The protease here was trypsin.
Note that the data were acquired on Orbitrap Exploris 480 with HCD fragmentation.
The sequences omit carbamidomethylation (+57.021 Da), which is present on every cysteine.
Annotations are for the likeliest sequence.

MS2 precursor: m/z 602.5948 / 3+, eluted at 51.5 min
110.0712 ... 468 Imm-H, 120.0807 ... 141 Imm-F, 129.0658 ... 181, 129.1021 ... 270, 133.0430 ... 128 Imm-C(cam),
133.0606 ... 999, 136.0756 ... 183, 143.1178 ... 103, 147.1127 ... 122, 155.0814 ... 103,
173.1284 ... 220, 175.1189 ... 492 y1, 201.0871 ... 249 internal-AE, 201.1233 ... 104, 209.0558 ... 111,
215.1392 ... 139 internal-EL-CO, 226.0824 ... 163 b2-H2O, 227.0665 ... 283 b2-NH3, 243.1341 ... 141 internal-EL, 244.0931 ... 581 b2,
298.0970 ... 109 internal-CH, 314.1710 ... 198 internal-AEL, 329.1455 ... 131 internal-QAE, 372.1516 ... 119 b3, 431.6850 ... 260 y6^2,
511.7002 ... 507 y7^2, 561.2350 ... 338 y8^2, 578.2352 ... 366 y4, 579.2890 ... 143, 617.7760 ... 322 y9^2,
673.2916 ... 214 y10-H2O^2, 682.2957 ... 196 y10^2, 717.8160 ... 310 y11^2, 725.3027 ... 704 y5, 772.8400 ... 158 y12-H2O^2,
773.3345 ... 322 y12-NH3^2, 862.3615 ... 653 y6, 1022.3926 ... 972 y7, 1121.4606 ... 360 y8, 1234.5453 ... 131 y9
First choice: DQQAELVCHFCNER, probability 99%
Mods: only the fixed ones; Theoretical neutral mass: 1804.7621 Da; Error: +0.3 ppm; Matched intensity: 78%; Cleavages seen: 10 of 13; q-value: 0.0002; Neutral mass: 1804.763 Da; Residues the ladder does not order: D1-Q2, C11-E13